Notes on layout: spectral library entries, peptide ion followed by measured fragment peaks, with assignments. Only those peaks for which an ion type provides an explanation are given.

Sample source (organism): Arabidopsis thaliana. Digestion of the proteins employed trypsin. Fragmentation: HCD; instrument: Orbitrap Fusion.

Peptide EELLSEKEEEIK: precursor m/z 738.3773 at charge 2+
(102.0548 7)(a1) (129.1023 22)(y1-H2O) (130.0862 15)(y1-NH3)
(147.1126 31)(y1) (231.0974 17)(a2) (241.0820 15)(b2-H2O)
(258.1447 9)(EK internal) (259.0933 76)(b2) (260.1971 33)(y2)
(354.1664 20)(b3-H2O) (371.2303 7)(y3-H2O) (372.1771 43)(b3)
(467.2502 7)(b4-H2O) (496.2514 13)(y8 2+) (516.2274 8)(EKEE internal)
(518.2823 11)(y4) (552.7934 22)(y9 2+) (609.3338 30)(y10 2+)
(629.3127 10)(y5-H2O) (647.3228 10)(y5) (673.8587 13)(y11 2+)
(729.8698 12)(p-NH3 2+) (775.4193 21)(y6) (904.4620 20)(y7)
(958.4734 18)(b8) (991.4930 100)(y8) (1104.5740 43)(y9)
(1199.6578 20)(y10-H2O) (1216.5608 16)(b10) (1217.6538 18)(y10)
(1329.6361 7)(b11)
How sure: 99%